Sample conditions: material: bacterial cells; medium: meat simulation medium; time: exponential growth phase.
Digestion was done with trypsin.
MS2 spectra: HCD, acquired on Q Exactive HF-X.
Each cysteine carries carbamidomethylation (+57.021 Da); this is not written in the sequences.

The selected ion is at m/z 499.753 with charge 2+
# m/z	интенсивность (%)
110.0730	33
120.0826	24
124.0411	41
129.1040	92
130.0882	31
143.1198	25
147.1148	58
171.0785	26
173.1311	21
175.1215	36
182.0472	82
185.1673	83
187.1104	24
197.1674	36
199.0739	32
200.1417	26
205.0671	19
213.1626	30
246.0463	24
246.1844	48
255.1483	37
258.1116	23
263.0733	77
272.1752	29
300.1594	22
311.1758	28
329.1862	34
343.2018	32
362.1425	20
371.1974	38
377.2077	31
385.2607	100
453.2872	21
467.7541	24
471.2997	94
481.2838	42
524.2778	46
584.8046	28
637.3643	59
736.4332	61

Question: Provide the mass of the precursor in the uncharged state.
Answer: Applying (m/z − 1.00728) × 2 yields 997.491 Da.

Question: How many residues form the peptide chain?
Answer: Residues: 8.

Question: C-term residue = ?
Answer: Lysine (K).

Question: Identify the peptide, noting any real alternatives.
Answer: DM[+15.9949]VIFTEK [very strong]

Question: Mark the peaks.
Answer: 147.1148 y1 +K, 377.2077 y3 +TE, 524.2778 y4 +F, 637.3643 y5 +I, 736.4332 y6 +V, 263.0733 b2 +DM[+15.9949], 362.1425 b3 +V, 129.1040 y1-H2O, 130.0882 y1-NH3, 199.0739 b2-CH4SO, 467.7541 p-CH4SO++, 120.0826 F immonium

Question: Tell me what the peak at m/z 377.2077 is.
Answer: Ion y3 is the peak at m/z 377.2077: the last 3 residues (TEK), charge 1+.

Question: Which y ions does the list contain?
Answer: y1, y3, y4, y5 and y6.